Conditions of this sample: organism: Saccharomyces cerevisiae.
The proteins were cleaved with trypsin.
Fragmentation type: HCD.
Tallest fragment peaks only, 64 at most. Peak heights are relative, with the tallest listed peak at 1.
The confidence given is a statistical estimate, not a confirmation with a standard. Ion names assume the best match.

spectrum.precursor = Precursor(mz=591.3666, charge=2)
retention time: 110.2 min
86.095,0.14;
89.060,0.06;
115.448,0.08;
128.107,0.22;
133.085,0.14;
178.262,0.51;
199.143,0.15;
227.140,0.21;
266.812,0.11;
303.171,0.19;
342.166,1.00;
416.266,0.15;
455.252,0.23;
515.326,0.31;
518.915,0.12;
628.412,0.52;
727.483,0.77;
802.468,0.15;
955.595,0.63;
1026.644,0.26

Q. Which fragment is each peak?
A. 416.266 y4+ | 515.326 y5+ | 628.412 y6+ | 727.483 y7+ | 955.595 y9+ | 1026.644 y10+ | 227.140 b2+ | 342.166 b3+ | 455.252 b4+ | 128.107 a1+ | 199.143 a2+ | 86.095 immonium L/I

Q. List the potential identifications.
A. (ac)-IADIVLVLGAR
Match probability: 0.85

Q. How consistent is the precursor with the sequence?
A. Theoretical m/z = 591.3663, thus error = +0.6 ppm.

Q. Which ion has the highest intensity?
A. The signal at m/z 342.166 corresponds to b3+, namely the first 3 residues (IAD), charge 1+.

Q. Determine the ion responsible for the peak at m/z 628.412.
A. m/z 628.412 is assigned as y6+, that is, the last 6 residues (LVLGAR), charge 1+.

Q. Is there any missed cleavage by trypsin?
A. There are none.